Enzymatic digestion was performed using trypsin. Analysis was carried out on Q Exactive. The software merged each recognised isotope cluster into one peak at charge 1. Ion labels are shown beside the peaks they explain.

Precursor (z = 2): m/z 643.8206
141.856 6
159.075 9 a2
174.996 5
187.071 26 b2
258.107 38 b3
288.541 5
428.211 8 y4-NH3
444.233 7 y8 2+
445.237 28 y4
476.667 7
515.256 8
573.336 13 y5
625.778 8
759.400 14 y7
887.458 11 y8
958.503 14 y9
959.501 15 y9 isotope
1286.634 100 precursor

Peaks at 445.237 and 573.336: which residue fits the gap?
Delta = 128.099; match: lysine (K) (residue mass 128.095).

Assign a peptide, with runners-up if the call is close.
GEAAAQADKPNSK (confident)